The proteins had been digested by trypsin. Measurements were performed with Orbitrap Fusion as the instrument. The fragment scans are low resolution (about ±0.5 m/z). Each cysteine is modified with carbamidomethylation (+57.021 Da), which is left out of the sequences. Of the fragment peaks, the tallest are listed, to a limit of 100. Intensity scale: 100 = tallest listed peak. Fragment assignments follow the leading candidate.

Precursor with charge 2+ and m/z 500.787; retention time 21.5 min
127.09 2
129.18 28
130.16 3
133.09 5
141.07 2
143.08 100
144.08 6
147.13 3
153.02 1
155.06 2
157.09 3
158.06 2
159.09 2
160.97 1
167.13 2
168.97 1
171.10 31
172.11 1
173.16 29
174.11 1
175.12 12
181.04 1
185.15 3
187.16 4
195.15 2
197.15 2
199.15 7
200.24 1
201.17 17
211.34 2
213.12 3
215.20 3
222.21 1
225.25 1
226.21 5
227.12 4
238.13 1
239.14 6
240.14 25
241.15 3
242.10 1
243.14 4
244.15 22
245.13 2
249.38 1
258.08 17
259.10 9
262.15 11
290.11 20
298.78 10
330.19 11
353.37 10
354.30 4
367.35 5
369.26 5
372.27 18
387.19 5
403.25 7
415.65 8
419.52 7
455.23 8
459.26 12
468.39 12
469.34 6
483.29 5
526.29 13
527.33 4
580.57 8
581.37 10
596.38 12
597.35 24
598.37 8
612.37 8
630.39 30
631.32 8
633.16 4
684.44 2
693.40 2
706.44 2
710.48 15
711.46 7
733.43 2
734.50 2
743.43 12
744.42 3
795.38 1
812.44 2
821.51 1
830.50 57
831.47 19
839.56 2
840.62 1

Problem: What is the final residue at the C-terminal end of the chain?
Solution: Lysine, symbol K.

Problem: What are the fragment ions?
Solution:
  129.18 y1-H2O+
  143.08 a2+
  147.13 y1+
  171.10 b2+
  226.21 y2-H2O+
  240.14 b3-H2O+
  244.15 y2+
  258.08 b3+
  372.27 y3+
  415.65 y7++
  612.37 y5-H2O+
  630.39 y5+
  631.32 y5+ 13C
  743.43 y6+
  744.42 y6+ 13C
  812.44 y7-H2O+
  830.50 y7+
  831.47 y7+ 13C

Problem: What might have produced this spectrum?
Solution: AVSLEEKPK, 99%

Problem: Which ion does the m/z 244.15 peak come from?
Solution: The peak at m/z 244.15 is assigned to y2+, which represents the last 2 residues (PK), charge 1+.

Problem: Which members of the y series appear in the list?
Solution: y1, y2, y3, y5, y6 and y7.

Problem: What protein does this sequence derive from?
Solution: Glucose-1-phosphate thymidylyltransferase (rmlA, A0QPF9), residues 153 to 161; number of other genes with the same peptide: 1.